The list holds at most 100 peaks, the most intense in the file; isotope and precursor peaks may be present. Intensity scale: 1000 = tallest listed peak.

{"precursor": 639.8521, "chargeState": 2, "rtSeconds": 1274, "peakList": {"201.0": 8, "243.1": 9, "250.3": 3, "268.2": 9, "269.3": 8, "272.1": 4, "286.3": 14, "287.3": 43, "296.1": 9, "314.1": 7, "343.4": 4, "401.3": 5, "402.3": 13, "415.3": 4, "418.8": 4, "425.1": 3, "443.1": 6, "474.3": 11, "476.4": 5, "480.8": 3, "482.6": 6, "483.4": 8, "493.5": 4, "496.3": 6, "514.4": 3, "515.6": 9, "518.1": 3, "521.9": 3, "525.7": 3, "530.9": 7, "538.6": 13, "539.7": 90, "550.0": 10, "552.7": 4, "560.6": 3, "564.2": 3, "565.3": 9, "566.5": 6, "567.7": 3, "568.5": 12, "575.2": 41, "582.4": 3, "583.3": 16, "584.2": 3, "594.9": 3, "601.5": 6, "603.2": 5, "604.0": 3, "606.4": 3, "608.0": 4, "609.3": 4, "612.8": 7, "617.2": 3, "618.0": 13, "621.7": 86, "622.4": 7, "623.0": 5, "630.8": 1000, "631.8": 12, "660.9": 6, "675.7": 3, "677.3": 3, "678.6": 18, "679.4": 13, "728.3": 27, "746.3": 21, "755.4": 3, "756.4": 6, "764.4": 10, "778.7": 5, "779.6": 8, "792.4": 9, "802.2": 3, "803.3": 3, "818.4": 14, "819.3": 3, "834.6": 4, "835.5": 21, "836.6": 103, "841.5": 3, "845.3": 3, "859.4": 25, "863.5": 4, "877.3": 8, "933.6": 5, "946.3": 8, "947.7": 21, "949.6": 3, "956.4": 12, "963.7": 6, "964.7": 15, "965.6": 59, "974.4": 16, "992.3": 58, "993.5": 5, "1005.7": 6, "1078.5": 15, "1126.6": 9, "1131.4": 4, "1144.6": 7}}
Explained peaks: 287.3 (y2) | 836.6 (y7) | 965.6 (y8) | 539.7 (y9^2+) | 575.2 (y10^2+) | 992.3 (b9) | 947.7 (y8-18) | 746.3 (b7-18) | 859.4 (b8-18) | 630.8 (precursor-18^2+) | 993.5 (b9 13C)
Top candidate: EAIEGTYIDK[+6.0201]K[+6.0201] 99%
Modifications: a heavy SILAC label on K10 and a heavy SILAC label on K11 | Chemical formula: C44[13C]12H91N13O20 | Calculated monoisotopic mass: 1277.6906 Da | Matched intensity: 67% | Bonds covered: 5 of 10 | Observed mass: 1277.690 Da | Order taken from the database: G5-D9

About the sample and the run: The biological source of the sample is Mus musculus. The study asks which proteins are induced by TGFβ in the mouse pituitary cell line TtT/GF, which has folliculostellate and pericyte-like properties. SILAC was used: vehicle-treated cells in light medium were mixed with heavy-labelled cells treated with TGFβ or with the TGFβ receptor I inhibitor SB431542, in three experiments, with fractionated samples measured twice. Sample conditions: strain: TtT/GF; material: cultured cells; silac mix: vehicle (light) and SB431542 TGFβ receptor I inhibitor (heavy); fraction: fraction 3. Proteolytic enzyme: trypsin. The instrument in this experiment was LTQ Orbitrap. Expect fragment mass errors of up to 0.5 m/z.